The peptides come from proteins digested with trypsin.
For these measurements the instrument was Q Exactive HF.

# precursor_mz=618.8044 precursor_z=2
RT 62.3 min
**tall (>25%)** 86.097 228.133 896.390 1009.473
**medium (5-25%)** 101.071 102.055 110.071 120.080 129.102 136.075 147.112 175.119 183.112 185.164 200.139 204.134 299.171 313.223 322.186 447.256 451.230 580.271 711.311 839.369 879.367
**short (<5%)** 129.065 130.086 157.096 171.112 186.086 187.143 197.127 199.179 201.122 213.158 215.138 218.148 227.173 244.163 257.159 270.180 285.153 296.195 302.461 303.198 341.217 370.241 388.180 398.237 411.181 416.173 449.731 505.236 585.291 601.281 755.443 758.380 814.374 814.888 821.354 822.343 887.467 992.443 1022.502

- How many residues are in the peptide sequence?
  11 amino acid residues.

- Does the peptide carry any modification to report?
  Nope.

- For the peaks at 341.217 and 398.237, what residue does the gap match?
  The residue mass of glycine (G) is 57.021, which matches the gap of 57.020.

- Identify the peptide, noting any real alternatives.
  1) AGVLGQMEEFR [99%]

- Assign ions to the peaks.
  y7 (896.390) | b3 (228.133) | imm L/I (86.097) | y8 (1009.473) | y5 (711.311) | internal GV-CO (129.102) | y2 (322.186) | y6 (839.369) | y4 (580.271) | y1 (175.119) | a3 (200.139) | a4 (313.223) | a2 (101.071) | internal VL-CO (185.164) | internal LGQ (299.171) | y3 (451.230) | imm E (102.055) | y7-NH3 (879.367) | imm F (120.080) | y6-NH3 (822.343) | a5 (370.241) | internal LG (171.112) | b4 (341.217) | b2 (129.065) | internal GQ (186.086) | y6-H2O^2+ (411.181) | y6-H2O (821.354) | y8-NH3 (992.443) | internal GV (157.096) | internal VL (213.158) | y8^2+ (505.236) | internal GVL (270.180) | b5 (398.237)

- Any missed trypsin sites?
  Missed sites: 0.

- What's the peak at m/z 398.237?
  Ion: b5. m/z: 398.237. Corresponds to the first 5 residues (AGVLG), charge 1+.